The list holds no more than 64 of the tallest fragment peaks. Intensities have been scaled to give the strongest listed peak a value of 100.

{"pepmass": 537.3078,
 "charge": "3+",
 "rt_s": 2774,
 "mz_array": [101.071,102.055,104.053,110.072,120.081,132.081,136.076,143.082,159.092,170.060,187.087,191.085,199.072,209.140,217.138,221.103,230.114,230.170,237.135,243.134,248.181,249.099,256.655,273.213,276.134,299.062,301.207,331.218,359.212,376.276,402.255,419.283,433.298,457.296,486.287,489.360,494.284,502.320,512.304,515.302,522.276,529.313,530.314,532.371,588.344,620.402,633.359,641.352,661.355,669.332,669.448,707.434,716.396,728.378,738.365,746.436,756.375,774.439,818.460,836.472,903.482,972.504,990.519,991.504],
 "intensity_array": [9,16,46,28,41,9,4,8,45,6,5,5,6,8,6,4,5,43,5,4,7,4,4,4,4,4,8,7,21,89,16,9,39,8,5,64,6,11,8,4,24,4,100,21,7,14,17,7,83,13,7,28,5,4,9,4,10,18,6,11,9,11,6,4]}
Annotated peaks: {"376.276": "y1 +K[TMT6plex]", "489.360": "y2 +I", "620.402": "y3 +M", "707.434": "y4 +S", "836.472": "y5 +E", "301.207": "b1 +[TMT6plex]-A", "402.255": "b2 +T", "530.314": "b3 +Q", "661.355": "b4 +M", "774.439": "b5 +L", "903.482": "b6 +E", "990.519": "b7 +S", "818.460": "y5-H2O", "512.304": "b3-H2O", "972.504": "b7-H2O", "273.213": "a1", "502.320": "a3", "633.359": "a4", "230.114": "TQ internal", "243.134": "LE internal", "101.071": "imm. Q", "102.055": "imm. E", "104.053": "imm. M", "230.170": "whole tag"}
Best candidate: [TMT6plex]-ATQMLESMIK[TMT6plex]
Assignment confidence: 0.99
Theoretical neutral mass: 1608.8985 Da
Mass error: +1.9 ppm
Cleavages seen: 9 of 9
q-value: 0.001
Protein match: Pyruvate kinase PKM (PKM, P14618)
Residues: 327-336
Taxon: Homo sapiens
Observed mass: 1608.902 Da
Cleavage: one end was not made by the enzyme
Order not shown by the fragments: none

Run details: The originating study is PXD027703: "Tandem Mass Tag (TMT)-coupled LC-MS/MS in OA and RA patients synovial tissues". Sample: Homo sapiens. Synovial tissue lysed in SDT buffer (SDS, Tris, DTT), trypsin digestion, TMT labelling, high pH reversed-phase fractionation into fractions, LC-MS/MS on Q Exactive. Peptides were generated by digestion with trypsin. Note that the data were acquired on Q Exactive with HCD fragmentation.